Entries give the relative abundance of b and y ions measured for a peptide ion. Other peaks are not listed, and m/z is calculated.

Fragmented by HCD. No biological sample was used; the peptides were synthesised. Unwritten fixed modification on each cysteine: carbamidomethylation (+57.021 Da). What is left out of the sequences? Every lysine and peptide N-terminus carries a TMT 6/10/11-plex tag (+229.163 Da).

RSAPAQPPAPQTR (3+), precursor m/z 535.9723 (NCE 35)
175.12(8) y1
193.64(1) b1(2+)
237.16(3) b2(2+)
251.14(4) y4(2+)
272.67(5) b3(2+)
276.17(1) y2
321.20(6) b4(2+)
335.19(12) y6(2+)
356.72(15) b5(2+)
383.71(58) y7(2+)
386.27(2) b1
404.23(1) y3
420.75(100) b6(2+)
469.27(18) b7(2+)
473.30(1) b2
501.28(22) y4
517.80(3) b8(2+)
544.34(4) b3
553.32(14) b9(2+)
572.32(11) y5
641.39(1) b4
665.88(4) b11(2+)
669.37(78) y6
712.43(22) b5
716.40(2) b12(2+)
766.42(92) y7
840.49(48) b6
894.48(2) y8
965.52(2) y9
1062.57(2) y10
1105.63(1) b9
1133.61(1) y11

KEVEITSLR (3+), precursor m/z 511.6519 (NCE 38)
175.12(99) y1
288.20(7) y2
294.22(12) b1(2+)
358.74(61) b2(2+)
375.24(8) y3
408.27(23) b3(2+)
472.79(100) b4(2+)
476.28(16) y4
529.34(44) b5(2+)
579.86(43) b6(2+)
589.37(23) y5
623.38(31) b7(2+)
679.92(20) b8(2+)
716.47(2) b2
718.41(18) y6
817.48(16) y7
944.58(5) b4
946.52(11) y8
1057.67(2) b5

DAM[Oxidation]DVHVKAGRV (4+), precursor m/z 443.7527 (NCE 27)
331.21(2) y3
332.55(66) y7(3+)
345.20(3) b1
365.57(100) y8(3+)
380.26(42) y5(2+)
402.25(5) y4
403.91(2) y9(3+)
416.23(8) b2
429.79(88) y6(2+)
457.59(3) b8(3+)
457.72(15) b6(2+)
476.60(4) y11(3+)
498.32(94) y7(2+)
507.25(3) b7(2+)
547.85(5) y8(2+)
563.27(6) b3
605.37(6) y9(2+)
678.30(61) b4
777.37(13) b5

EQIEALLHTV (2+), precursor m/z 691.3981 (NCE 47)
110.07(100) immonium H
219.13(3) y2
356.19(3) y3
359.21(18) b1
487.27(38) b2
600.36(22) b3
729.40(60) b4
800.44(48) b5
913.52(11) b6
1026.60(1) b7